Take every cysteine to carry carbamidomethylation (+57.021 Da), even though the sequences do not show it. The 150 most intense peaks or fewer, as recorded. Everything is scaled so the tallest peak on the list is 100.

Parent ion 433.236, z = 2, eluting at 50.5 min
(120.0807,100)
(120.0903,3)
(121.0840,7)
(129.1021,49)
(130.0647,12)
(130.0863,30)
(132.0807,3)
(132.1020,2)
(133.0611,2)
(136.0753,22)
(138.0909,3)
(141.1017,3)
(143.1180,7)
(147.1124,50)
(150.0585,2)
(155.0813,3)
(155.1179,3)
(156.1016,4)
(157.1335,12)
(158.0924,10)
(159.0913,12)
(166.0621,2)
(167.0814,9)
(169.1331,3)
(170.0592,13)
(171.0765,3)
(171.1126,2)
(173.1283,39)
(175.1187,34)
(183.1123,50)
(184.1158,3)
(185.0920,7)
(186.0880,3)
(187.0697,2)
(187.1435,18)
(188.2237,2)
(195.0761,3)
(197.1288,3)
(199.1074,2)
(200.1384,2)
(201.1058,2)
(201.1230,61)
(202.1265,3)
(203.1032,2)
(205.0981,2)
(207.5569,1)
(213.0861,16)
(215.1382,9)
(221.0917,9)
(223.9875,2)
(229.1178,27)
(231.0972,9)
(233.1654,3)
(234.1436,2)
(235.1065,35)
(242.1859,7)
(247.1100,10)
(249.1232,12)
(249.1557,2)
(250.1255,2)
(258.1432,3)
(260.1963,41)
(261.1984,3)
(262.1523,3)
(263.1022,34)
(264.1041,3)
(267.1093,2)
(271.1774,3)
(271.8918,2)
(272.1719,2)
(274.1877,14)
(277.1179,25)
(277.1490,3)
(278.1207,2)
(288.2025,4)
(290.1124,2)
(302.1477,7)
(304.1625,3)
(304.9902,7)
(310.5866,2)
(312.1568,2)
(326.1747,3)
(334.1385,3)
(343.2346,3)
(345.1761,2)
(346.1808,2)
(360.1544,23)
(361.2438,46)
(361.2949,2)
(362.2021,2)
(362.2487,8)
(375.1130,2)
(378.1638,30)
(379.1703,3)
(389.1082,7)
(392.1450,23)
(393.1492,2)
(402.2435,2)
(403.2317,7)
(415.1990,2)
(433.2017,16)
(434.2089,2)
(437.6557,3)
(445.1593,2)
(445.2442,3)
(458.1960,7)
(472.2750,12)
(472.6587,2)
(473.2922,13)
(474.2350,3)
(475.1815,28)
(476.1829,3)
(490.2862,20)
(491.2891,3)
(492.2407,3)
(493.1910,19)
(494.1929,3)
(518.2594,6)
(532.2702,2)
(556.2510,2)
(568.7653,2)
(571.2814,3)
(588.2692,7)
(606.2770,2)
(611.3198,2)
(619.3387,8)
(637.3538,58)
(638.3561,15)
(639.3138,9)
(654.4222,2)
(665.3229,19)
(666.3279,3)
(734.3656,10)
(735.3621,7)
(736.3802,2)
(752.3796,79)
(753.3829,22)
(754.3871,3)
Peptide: LDFETLK
Estimated confidence: 50%
Lower-ranked matches: IDFETLK (50%)
Identified fragments (top candidate): 120.0807 = F immonium, 121.0840 = F immonium isotope, 129.1021 = y(1)-H2O, 130.0863 = y(1)-NH3, 147.1124 = y(1), 187.1435 = internal TL-CO, 197.1288 = internal TL-H2O, 201.1230 = a(2), 202.1265 = a(2) isotope, 203.1032 = internal ET-CO, 213.0861 = internal ET-H2O, 215.1382 = internal TL, 229.1178 = b(2), 231.0972 = internal ET, 235.1065 = internal DF-CO, 242.1859 = y(2)-H2O, 249.1232 = internal FE-CO, 250.1255 = internal FE-CO isotope, 260.1963 = y(2), 261.1984 = y(2) isotope, 263.1022 = internal DF, 264.1041 = internal DF isotope, 277.1179 = internal FE, 278.1207 = internal FE isotope, 343.2346 = y(3)-H2O, 360.1544 = internal FET-H2O, 361.2438 = y(3), 362.2487 = y(3) isotope, 378.1638 = internal FET, 379.1703 = internal FET isotope, 392.1450 = internal DFE, 393.1492 = internal DFE isotope, 472.2750 = y(4)-H2O, 490.2862 = y(4), 491.2891 = y(4) isotope, 493.1910 = internal DFET, 494.1929 = internal DFET isotope, 588.2692 = b(5)-H2O, 606.2770 = b(5), 619.3387 = y(5)-H2O, 637.3538 = y(5), 638.3561 = y(5) isotope, 734.3656 = y(6)-H2O, 735.3621 = y(6)-H2O isotope, 752.3796 = y(6), 753.3829 = y(6) isotope, 754.3871 = y(6) 2nd isotope

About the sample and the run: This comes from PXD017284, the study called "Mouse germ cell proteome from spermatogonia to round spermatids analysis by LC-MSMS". Organism of origin: Mus musculus. Sample conditions: material: male germ cells; time: round spermatids; fraction: fraction 1. Digestion enzyme: trypsin. Spectra from Q Exactive HF, fragmentation method HCD.